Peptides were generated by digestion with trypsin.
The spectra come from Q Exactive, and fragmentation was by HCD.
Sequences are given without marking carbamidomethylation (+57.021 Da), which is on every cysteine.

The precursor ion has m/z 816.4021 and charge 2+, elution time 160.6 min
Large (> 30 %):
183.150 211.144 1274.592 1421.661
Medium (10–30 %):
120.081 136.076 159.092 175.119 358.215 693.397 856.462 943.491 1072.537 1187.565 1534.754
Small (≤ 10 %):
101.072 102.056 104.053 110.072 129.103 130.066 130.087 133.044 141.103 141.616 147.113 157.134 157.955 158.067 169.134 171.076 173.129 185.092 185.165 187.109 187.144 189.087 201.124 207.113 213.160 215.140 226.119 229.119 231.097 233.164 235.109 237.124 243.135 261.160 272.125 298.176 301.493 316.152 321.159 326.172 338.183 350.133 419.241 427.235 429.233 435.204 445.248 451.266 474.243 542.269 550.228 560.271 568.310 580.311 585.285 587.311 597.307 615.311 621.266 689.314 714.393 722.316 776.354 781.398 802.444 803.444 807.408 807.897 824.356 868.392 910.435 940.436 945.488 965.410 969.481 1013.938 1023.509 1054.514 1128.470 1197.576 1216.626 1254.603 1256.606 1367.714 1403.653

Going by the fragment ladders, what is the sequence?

The precursor, m/z 816.4021 with charge state 2+, has neutral mass 1630.790 Da.

Here is the y series, read from the C-terminus and starting from water plus a proton (19.018):
y1 175.119: +156.101 = R
y2 338.183: +163.064 = Y
y3 451.266: +113.083 = L/I
y4 580.311: +129.045 = E
y5 693.397: +113.086 = L/I
y6 856.462: +163.065 = Y
y7 943.491: +87.029 = S
y8 1072.537: +129.046 = E
y9 1187.565: +115.028 = D
y10 1274.592: +87.027 = S
y11 1421.661: +147.069 = F
y12 1534.754: +113.093 = L/I
End of the y ladder to MH+: 97.04 = P

b ladder from the N-terminus, baseline proton = 1.007:
b2 211.144: +210.137 = possibly L/I + P
b3 358.215: +147.071 = F
b4 445.248: +87.033 = S
b5 560.271: +115.023 = D
b6 689.314: +129.043 = E
b7 776.354: +87.040 = S

The matched peptide is PLFSDESYLELYR, calculated mass 1630.788 Da. The steps do not tell L from I, so the letters chosen there are not shown by the ladders.

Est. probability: 99%
Ions assigned: y(1) 175.119; y(2) 338.183; y(3) 451.266; y(4) 580.311; y(5) 693.397; y(6) 856.462; y(7) 943.491; y(8) 1072.537; y(9) 1187.565; y(10) 1274.592; y(11) 1421.661; y(12) 1534.754; b(2) 211.144; b(3) 358.215; b(4) 445.248; b(5) 560.271; b(6) 689.314; b(7) 776.354; y(2)-NH3 321.159; y(8)-H2O 1054.514; y(9)-H2O²⁺ 585.285; y(11)-H2O 1403.653; b(4)-H2O 427.235; b(5)-H2O 542.269; a(2) 183.150; precursor-H2O²⁺ 807.408; precursor-NH3²⁺ 807.897; int(FS-CO) 207.113; int(LE-CO) 215.140; int(LF-CO) 233.164; int(FS) 235.109; int(LE) 243.135; int(LF) 261.160; int(FSD) 350.133; imm E 102.056; imm F 120.081; imm Y 136.076